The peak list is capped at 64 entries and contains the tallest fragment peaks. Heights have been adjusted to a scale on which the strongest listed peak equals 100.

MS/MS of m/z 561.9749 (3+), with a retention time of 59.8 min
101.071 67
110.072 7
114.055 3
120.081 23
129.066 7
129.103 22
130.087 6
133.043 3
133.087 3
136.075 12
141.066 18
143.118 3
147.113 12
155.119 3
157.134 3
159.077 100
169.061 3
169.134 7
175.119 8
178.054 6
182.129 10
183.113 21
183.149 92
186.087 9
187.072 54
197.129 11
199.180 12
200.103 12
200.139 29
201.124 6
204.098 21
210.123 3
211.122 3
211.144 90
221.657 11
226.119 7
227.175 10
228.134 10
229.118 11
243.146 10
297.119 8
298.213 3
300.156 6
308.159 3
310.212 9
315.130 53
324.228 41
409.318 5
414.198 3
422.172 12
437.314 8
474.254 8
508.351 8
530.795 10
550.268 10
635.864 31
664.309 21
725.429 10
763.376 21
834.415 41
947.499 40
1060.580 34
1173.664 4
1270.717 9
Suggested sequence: DAQVPIILAVNKC(cam)DK
Probability correct: 99%
Modifications: carbamidomethylation on C13 | Cleavages seen: 12 of 14 | Measured neutral mass: 1682.903 Da | Order taken from the database: D1-A2, C13-D14
Fragment ions:
immonium Q: 101.071
y1-H2O: 129.103
y1-NH3: 130.087
immonium C(cam): 133.043
y1: 147.113
a2: 159.077
b2-H2O: 169.061
internal VP-CO: 169.134
internal PI-CO: 183.149
b2: 187.072
internal VP: 197.129
internal II-CO: 199.180
internal AQ: 200.103
internal QV-CO: 200.139
internal PI: 211.144
internal II: 227.175
internal QV: 228.134
internal NK: 243.146
b3-H2O: 297.119
internal ILA: 298.213
internal VPI: 310.212
b3: 315.130
internal PII: 324.228
b4: 414.198
y3: 422.172
internal PIIL: 437.314
y8 2+: 474.254
internal PIILA: 508.351
y9 2+: 530.795
y4: 550.268
y11 2+: 635.864
y5: 664.309
y6: 763.376
y7: 834.415
y8: 947.499
y9: 1060.580
y10: 1173.664
y11: 1270.717

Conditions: Species sampled: Homo sapiens. Sample details: material: colon tissue; method: LC-MS/MS, Q Exactive HF. Cleavage enzyme: trypsin. Fragmented using HCD.